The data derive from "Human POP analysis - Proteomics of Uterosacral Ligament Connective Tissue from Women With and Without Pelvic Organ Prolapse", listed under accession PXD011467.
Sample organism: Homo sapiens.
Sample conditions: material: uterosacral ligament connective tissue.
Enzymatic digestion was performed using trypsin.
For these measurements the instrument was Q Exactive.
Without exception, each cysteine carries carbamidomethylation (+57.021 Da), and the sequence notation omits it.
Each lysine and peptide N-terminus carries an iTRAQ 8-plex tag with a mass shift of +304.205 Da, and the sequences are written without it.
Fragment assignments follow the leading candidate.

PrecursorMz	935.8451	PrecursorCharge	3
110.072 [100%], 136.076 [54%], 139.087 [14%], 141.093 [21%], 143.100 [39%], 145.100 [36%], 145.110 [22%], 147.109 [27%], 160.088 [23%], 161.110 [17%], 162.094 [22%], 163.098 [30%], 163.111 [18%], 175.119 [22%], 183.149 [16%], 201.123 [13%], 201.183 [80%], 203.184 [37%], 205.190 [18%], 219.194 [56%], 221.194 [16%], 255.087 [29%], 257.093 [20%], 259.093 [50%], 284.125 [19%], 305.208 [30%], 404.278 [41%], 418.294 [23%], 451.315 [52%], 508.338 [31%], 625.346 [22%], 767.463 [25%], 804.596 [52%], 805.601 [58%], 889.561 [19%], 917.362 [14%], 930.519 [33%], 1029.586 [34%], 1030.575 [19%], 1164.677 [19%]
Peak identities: 451.315 is y1 | 508.338 is y2 | 1164.677 is y8 | 404.278 is b1 | 767.463 is b4 | 930.519 is b5 | 1029.586 is b6 | 625.346 is b8-H2O 2+ | 110.072 is immonium H | 136.076 is immonium Y
Assignment: VYSIYVHTVCDPLFEAVGK 0.90
Mods: only the fixed ones
Theoretical neutral mass: 2804.5032 Da
Mass error: +3.6 ppm
Share of listed intensity explained: 32%
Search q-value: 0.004
Protein: Caveolin-1 (CAV1, Q03135)
Position in protein: 147-165
Taxon: Homo sapiens